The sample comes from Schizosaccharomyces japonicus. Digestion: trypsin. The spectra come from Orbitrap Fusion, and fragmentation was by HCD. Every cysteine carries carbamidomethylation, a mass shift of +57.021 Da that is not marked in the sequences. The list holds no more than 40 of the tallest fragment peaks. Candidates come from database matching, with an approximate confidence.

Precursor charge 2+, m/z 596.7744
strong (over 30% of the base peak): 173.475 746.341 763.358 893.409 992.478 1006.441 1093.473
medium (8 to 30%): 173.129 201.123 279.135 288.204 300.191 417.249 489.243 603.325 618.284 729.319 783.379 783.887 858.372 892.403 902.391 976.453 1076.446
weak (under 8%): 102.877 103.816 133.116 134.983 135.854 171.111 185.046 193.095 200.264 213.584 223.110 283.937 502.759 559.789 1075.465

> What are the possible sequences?
VSNECWEIR
Confidence: 0.99
Close rivals: none found

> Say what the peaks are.
y2 = 288.204, y3 = 417.249, y4 = 603.325, y5 = 763.358, y6 = 892.403, y7 = 1006.441, y8 = 1093.473, y5-NH3 = 746.341, y8-H2O = 1075.465, y8-NH3 = 1076.446
Another precursor seems to contribute: SLVFQEAENR, charge 2, m/z 596.80; its peaks: b2 = 201.123, b3 = 300.191, y4 = 489.243, y5 = 618.284, y7 = 893.409, y8 = 992.478